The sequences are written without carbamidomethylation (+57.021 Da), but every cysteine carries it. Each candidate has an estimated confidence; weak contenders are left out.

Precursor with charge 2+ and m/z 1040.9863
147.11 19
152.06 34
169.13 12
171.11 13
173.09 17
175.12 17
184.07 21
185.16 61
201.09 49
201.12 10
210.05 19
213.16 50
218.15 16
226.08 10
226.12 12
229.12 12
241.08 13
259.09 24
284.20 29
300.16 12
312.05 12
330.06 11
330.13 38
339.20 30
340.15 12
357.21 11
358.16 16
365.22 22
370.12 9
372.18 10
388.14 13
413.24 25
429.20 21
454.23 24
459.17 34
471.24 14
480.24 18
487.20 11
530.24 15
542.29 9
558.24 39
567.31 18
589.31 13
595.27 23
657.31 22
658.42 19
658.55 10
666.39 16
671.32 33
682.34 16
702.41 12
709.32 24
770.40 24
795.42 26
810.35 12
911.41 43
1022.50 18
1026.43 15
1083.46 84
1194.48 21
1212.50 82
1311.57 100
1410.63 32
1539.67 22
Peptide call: LVAEEEVVEGDTTNDDFAK (confident)
Mods: none
Chemical formula: C88H137N21O37
Calculated mass: 2079.9484 Da
From protein: Protein dct-6 (dct-6, Q09313)
Residues: 260-278
Measured neutral mass: 2079.958 Da
Order taken from the database: L1-V2
Fragment matches:
y1+ 147.11
y2+ 218.15
y3+ 365.22
y4+ 480.24
y5+ 595.27
y6+ 709.32
y7+ 810.35
y8+ 911.41
y9+ 1026.43
y10+ 1083.46
y11+ 1212.50
y12+ 1311.57
y13+ 1410.63
y14+ 1539.67
b2+ 213.16
b3+ 284.20
b4+ 413.24
b5+ 542.29
b6+ 671.32
b7+ 770.40
y2-NH3+ 201.12
y11-H2O+ 1194.48
a2+ 185.16
int VA 171.11
int AE-CO 173.09
int AE 201.09
int EV 229.12
int EE-H2O 241.08
int EE 259.09
int VAE 300.16
int AEE 330.13
int EEV-H2O 340.15
int EEV 358.16
int EEE-H2O 370.12
int EEE 388.14
int VAEE 429.20
int AEEE 459.17
int EEEV 487.20

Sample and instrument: The study's record names Caenorhabditis elegans and Homo sapiens. Cleaved with trypsin. The mass spectrometer used was Q Exactive HF, with HCD as the fragmentation method.